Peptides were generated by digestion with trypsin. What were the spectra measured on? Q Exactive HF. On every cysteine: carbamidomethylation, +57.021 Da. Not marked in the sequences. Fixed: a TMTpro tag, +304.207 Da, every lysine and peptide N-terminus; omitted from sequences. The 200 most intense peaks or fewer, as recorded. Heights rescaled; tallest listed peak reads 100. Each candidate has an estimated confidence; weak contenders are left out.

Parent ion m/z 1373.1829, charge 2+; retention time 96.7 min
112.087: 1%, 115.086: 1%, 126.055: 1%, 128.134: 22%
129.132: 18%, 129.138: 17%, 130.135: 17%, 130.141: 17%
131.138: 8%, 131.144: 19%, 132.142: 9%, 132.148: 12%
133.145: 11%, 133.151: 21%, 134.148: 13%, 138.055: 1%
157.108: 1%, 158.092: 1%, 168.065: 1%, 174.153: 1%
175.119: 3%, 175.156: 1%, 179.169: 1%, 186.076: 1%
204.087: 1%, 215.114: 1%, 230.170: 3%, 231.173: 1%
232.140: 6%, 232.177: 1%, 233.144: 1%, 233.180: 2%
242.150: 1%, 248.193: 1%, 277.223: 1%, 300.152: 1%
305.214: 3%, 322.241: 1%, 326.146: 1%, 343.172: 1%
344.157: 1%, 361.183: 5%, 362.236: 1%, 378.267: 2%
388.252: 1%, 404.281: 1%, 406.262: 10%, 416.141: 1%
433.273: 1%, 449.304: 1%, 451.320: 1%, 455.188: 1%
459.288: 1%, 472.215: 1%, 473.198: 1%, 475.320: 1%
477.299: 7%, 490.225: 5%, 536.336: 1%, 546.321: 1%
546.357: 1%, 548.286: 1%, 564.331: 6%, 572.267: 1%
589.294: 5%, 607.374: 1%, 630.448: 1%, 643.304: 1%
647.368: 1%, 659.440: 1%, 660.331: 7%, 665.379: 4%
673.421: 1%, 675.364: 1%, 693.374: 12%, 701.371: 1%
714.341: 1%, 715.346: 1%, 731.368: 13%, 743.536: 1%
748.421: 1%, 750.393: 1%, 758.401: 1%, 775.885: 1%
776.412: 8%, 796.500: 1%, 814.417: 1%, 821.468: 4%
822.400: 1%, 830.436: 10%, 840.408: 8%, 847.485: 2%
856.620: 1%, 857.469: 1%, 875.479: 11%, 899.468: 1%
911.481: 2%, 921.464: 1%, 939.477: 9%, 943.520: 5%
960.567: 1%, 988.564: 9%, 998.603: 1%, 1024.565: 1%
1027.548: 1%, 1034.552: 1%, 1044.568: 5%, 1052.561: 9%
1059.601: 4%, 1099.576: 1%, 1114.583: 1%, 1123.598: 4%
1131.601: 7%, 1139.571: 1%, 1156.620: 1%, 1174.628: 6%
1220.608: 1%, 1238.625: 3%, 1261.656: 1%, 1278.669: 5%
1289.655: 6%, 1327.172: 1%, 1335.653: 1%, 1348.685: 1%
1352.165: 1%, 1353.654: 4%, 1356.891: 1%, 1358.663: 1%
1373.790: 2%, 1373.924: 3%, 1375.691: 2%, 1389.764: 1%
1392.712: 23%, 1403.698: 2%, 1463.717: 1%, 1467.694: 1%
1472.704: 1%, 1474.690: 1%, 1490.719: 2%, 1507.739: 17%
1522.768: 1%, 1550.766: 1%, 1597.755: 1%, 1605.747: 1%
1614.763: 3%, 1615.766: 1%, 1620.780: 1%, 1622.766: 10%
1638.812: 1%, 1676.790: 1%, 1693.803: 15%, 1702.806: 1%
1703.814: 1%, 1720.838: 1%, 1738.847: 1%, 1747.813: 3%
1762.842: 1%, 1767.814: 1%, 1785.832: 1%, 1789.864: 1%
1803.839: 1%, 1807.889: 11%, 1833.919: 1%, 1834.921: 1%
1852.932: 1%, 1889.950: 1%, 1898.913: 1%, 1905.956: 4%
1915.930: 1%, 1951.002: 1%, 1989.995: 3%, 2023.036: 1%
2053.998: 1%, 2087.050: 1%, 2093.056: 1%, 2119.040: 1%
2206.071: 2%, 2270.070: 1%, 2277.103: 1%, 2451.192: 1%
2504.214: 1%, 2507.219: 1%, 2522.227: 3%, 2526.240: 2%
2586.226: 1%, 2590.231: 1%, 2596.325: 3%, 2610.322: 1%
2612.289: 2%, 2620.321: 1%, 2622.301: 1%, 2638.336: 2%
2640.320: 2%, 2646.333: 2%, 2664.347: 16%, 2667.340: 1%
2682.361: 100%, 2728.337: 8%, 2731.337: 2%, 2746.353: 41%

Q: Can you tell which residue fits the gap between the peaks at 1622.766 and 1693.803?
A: Peak-to-peak difference 71.037; matches alanine (A), residue mass 71.037.

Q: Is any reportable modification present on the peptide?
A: Affirmative: oxidation on M5.

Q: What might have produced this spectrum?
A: TASEM(ox)VLADDNFSTIVAAVEEGR (0.99)

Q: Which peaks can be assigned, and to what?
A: y(1) 175.119; y(2) 232.140; y(3) 361.183; y(4) 490.225; y(5) 589.294; y(6) 660.331; y(7) 731.368; y(8) 830.436; y(9) 943.520; y(10) 1044.568; y(11) 1131.601; y(12) 1278.669; y(13) 1392.712; y(14) 1507.739; y(15) 1622.766; y(16) 1693.803; y(18) 1905.956; b(1) 406.262; b(2) 477.299; b(3) 564.331; b(4) 693.374; b(5) 840.408; b(6) 939.477; b(7) 1052.561; b(8) 1123.598; b(9) 1238.625; b(10) 1353.654; b(11) 1467.694; b(12) 1614.763; b(15) 1915.930; y(1)-18 157.108; y(1)-17 158.092; y(2)-17 215.114; y(3)-18 343.172; y(3)-17 344.157; y(4)-18 472.215; y(4)-17 473.198; y(5)-17 572.267; y(6)-17 643.304; y(7)-17 714.341; y(10)-17 1027.548; y(11)-17 1114.583; y(13)-17 1375.691; y(14)-17 1490.719; y(15)-17 1605.747; y(16)-17 1676.790; y(17)-17 1789.864; b(2)-18 459.288; b(3)-18 546.321; b(4)-18 675.364; b(5)-64 776.412; b(5)-18 822.400; b(6)-64 875.479; b(6)-18 921.464; b(7)-64 988.564; b(7)-18 1034.552; b(8)-64 1059.601; b(9)-64 1174.628; b(9)-18 1220.608; b(10)-64 1289.655; b(10)-18 1335.653; b(11)-64 1403.698; b(12)-64 1550.766; b(14)-64 1738.847; b(14)-17 1785.832; b(15)-17 1898.913; b(16)-64 1951.002; a(1) 378.267; a(2) 449.304; a(3) 536.336; a(4) 665.379; a(6) 911.481; a(7) 1024.565; internal-VAA 242.150; internal-ADDN 416.141; imm R-17 112.087; tag ion 305.214; reporter 128.134; reporter 129.132; reporter 129.138; reporter 130.135; reporter 130.141; reporter 131.138; reporter 131.144; reporter 132.142; reporter 132.148; reporter 133.145; reporter 133.151; reporter 134.148; y(2) iso1 233.144; b(12) iso1 1615.766

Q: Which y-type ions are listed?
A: y1, y2, y3, y4, y5, y6, y7, y8, y9, y10, y11, y12, y13, y14, y15, y16 and y18.

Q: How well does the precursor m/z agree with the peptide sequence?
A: The computed m/z is 1373.1822; the error is therefore +0.5 ppm.

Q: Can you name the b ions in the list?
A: b1, b2, b3, b4, b5, b6, b7, b8, b9, b10, b11, b12 and b15.

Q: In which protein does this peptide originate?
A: Sarcoplasmic/endoplasmic reticulum calcium ATPase 1 (Atp2a1, Q64578), residues 729 to 751 (other genes whose proteins hold it: 4).